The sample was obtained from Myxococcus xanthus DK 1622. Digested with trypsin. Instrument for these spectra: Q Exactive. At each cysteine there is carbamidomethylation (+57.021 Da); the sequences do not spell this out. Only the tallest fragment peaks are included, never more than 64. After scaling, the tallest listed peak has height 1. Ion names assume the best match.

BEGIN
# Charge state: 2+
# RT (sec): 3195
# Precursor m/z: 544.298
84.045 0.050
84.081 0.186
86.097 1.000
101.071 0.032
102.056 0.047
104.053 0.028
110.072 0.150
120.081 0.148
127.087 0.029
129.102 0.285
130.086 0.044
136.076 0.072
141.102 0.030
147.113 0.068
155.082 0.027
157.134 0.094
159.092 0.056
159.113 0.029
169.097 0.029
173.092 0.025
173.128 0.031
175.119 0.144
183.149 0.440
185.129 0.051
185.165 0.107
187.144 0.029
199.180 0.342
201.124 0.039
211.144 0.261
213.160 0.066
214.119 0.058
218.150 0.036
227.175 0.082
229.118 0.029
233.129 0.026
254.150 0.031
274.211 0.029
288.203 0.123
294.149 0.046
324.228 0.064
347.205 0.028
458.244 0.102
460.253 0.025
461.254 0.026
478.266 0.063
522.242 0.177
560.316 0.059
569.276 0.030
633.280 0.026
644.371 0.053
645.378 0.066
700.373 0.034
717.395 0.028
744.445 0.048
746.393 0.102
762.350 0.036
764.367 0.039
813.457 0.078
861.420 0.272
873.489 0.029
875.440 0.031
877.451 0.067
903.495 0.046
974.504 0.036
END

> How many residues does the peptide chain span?
Peptide length = 9 residues.

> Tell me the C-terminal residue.
Arginine, i.e. R.

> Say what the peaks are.
y1 = 175.119, y3 = 347.205, y5 = 560.316, y6 = 746.393, y7 = 861.420, y8 = 974.504, b2 = 227.175, a2 = 199.180, imm L/I = 86.097, imm W = 159.092

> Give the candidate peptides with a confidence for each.
IIDWNVTAR (highly likely, 95%)

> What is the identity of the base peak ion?
The peak at m/z 86.097 comes from imm L/I, that is, the immonium ion of leucine or isoleucine.

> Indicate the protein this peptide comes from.
VWFA domain-containing protein (MXAN_5665, Q1D0M0), residues 54 to 62.

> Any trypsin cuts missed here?
Missed sites: 0.

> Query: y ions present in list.
y1, y3, y5, y6, y7 and y8.